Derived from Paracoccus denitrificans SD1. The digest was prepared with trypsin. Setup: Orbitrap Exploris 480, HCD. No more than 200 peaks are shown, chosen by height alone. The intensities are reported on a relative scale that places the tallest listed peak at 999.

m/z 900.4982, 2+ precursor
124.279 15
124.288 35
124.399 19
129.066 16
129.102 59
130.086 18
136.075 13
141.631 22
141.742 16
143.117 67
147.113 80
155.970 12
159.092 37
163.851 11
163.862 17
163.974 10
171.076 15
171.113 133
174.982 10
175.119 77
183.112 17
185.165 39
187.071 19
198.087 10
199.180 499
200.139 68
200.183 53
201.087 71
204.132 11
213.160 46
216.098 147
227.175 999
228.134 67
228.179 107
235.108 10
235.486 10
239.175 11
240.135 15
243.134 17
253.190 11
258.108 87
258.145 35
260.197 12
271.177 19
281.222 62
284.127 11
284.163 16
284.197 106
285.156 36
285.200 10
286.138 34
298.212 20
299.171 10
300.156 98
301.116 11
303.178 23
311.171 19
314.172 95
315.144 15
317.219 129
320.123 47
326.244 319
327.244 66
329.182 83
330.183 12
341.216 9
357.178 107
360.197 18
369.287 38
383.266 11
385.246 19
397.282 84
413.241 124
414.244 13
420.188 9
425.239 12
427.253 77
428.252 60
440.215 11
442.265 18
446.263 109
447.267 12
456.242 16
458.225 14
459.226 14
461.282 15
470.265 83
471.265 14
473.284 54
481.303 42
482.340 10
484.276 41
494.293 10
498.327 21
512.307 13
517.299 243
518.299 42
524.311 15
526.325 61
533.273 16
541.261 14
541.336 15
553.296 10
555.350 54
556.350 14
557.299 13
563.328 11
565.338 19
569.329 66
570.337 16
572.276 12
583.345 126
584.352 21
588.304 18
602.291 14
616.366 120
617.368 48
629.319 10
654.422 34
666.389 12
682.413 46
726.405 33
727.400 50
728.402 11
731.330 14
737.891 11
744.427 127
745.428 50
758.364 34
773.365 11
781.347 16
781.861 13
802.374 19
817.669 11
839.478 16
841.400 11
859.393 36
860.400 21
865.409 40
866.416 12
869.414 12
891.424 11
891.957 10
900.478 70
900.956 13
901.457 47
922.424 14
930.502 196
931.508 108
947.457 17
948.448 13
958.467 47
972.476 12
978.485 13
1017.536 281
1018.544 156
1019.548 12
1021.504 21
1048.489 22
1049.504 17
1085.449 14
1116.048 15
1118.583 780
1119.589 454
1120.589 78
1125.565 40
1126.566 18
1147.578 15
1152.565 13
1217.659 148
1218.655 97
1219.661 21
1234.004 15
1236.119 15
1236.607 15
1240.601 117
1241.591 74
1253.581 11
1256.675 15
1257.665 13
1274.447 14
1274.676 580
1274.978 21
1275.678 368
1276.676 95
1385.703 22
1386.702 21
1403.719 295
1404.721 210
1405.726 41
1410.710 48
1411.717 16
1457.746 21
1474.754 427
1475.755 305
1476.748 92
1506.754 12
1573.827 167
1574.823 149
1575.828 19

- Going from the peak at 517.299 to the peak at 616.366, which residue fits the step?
  Spacing 99.067 -> valine (V), residue mass 99.068.

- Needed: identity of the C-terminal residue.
  Residue: lysine (K).

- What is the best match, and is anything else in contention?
  ILVAEGVTSWQVAEGLK, very high, 99%

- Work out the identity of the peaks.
  129.102: y1-H2O, 130.086: y1-NH3, 143.117: internal-VA-CO, 147.113: y1, 159.092: imm W, 171.113: internal-VA, 185.165: internal-LV-CO, 187.071: internal-EG, 199.180: a2, 200.183: a2 iso1, 201.087: internal-AE, 213.160: internal-LV, 227.175: b2, 228.179: b2 iso1, 240.135: internal-GVT-H2O, 258.108: internal-AEG, 258.145: internal-GVT, 260.197: y2, 284.197: internal-LVA, 285.200: internal-LVA iso1, 286.138: internal-EGV, 299.171: internal-QVA, 300.156: internal-VAE, 315.144: internal-WQ, 317.219: y3, 326.244: b3, 327.244: b3 iso1, 357.178: internal-VAEG, 369.287: a4, 397.282: b4, 413.241: internal-LVAE, 414.244: internal-LVAE iso1, 428.252: y4-H2O, 446.263: y4, 447.267: y4 iso1, 498.327: a5, 517.299: y5, 518.299: y5 iso1, 526.325: b5, 555.350: a6, 556.350: a6 iso1, 565.338: b6-H2O, 583.345: b6, 584.352: b6 iso1, 616.366: y6, 617.368: y6 iso1, 654.422: a7, 682.413: b7, 727.400: y7-NH3, 728.402: y7-NH3 iso1, 744.427: y7, 745.428: y7 iso1, 930.502: y8, 931.508: y8 iso1, 1017.536: y9, 1018.544: y9 iso1, 1019.548: y9 iso2, 1118.583: y10, 1119.589: y10 iso1, 1120.589: y10 iso2, 1217.659: y11, 1218.655: y11 iso1, 1219.661: y11 iso2, 1256.675: y12-H2O, 1274.676: y12, 1275.678: y12 iso1, 1276.676: y12 iso2, 1385.703: y13-H2O, 1386.702: y13-H2O iso1, 1403.719: y13, 1404.721: y13 iso1, 1405.726: y13 iso2, 1474.754: y14, 1475.755: y14 iso1, 1476.748: y14 iso2, 1573.827: y15, 1574.823: y15 iso1, 1575.828: y15 iso2
Probable second peptide in the scan: NLGLAFQIHDDVLDVTGNEADTGKR, 3+, precursor 900.12. Ions: 175.119: y1, 228.134: b2, 285.156: b3, 461.282: y4, 947.457: y9, 1147.578: y11